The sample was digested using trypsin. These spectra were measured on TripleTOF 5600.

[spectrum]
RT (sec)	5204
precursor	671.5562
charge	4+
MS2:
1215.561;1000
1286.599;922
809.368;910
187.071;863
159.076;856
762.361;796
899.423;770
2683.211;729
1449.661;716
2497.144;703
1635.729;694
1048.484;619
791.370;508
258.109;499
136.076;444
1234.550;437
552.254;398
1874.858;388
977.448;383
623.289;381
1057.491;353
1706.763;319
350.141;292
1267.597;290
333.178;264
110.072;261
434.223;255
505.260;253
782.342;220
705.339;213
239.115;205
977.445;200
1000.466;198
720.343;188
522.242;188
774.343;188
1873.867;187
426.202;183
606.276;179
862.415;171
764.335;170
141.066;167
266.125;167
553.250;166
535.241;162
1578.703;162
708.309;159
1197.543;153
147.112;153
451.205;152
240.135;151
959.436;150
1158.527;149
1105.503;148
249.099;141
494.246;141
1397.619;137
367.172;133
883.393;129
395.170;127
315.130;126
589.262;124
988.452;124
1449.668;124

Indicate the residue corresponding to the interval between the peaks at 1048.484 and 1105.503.
The peaks are 57.019 apart, matching glycine (G) with residue mass 57.021.

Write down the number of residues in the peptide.
The peptide is 28 residues long.

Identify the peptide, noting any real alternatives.
DAAGQQHTPAAGEYAGTGTHGAEATGEK
Estimated confidence: 99%
Alternative assignments: none close

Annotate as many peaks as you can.
110.072 H immonium, 136.076 Y immonium, 147.112 y1, 159.076 a2, 187.071 b2, 239.115 int(HT), 240.135 int(PAA), 258.109 b3, 266.125 int(QH), 315.130 b4, 333.178 y3, 367.172 int(QHT), 395.170 int(HGAE), 434.223 y4, 451.205 int(GQQH), 505.260 y5, 553.250 b12 2+, 589.262 int(PAAGEY), 705.339 y7, 708.309 b7, 762.361 y8, 809.368 b8, 899.423 y9, 959.436 b10-H2O, 977.445 b10, 988.452 y21 2+, 1000.466 y10, 1048.484 b11, 1057.491 y11, 1105.503 b12, 1158.527 y12, 1197.543 y13-H2O, 1215.561 y13, 1234.550 b13, 1286.599 y14, 1397.619 b14, 1449.661 y15, 1578.703 y16, 1635.729 y17, 1706.763 y18, 1874.858 y20, 2497.144 y26, 2683.211 p

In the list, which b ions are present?
b2, b3, b4, b7, b8, b10, b11, b12, b13 and b14.

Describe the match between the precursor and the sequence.
The m/z should be 671.5549 in theory, so the error is +1.9 ppm.

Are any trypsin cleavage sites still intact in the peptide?
No, none.